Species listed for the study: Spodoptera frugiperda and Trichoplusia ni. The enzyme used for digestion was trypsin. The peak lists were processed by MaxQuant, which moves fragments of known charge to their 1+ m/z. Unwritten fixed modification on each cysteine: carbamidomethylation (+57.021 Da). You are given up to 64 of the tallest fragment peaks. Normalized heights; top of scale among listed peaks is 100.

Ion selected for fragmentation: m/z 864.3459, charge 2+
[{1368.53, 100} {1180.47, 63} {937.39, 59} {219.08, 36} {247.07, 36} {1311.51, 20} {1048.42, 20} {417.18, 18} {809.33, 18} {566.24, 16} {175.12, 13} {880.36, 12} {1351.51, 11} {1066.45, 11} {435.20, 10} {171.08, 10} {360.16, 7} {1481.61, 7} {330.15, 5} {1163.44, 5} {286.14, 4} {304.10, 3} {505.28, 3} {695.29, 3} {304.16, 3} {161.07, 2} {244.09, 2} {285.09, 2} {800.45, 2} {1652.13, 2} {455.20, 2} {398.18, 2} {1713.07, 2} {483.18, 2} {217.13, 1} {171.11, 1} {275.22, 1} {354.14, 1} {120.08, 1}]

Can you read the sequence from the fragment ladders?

For precursor m/z 864.3459 and charge 2+: neutral mass 1726.677 Da.

The y-ion series, read from the C-terminus, with a start of 19.018 (water plus a proton):
y1 175.12: +156.10 = R
y2 304.16: +129.04 = E
y3 435.20: +131.04 = M
y4 566.24: +131.04 = M
y5 695.29: +129.05 = E
y6 809.33: +114.04 = N
y7 880.36: +71.03 = A
y8 937.39: +57.03 = G
y10 1180.47: +243.08 = a gap that could be D + Q, or E + N
y11 1311.51: +131.04 = M
y12 1368.53: +57.02 = G
y13 1481.61: +113.08 = L/I
Taking the last y ion from MH+ leaves 246.07 = a gap that could be D + M

b fragments, read from the N-terminus, starting with one proton (1.007):
b2 247.07: +246.06 = a gap that could be D + M
b3 360.16: +113.09 = L/I
b4 417.18: +57.02 = G

These singly charged ions give only part of the sequence: [gap 246.06]LGM[gap 243.08]GANEMMER. Read L as L or I.

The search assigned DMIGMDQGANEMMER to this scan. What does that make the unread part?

DM weighs 246.067, for the gap of 246.06.
DQ weighs 243.086, for the gap of 243.08.
The whole peptide comes to 1726.678 Da, against 1726.677 measured.

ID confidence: 0.99
Fragment ions: 171.11 internal-IG, 175.12 y1, 219.08 a2, 244.09 internal-DQ, 247.07 b2, 304.10 internal-GMD, 304.16 y2, 360.16 b3, 417.18 b4, 435.20 y3, 566.24 y4, 695.29 y5, 809.33 y6, 880.36 y7, 937.39 y8, 1048.42 y9-NH3, 1163.44 y10-NH3, 1180.47 y10, 1311.51 y11, 1351.51 y12-NH3, 1368.53 y12, 1481.61 y13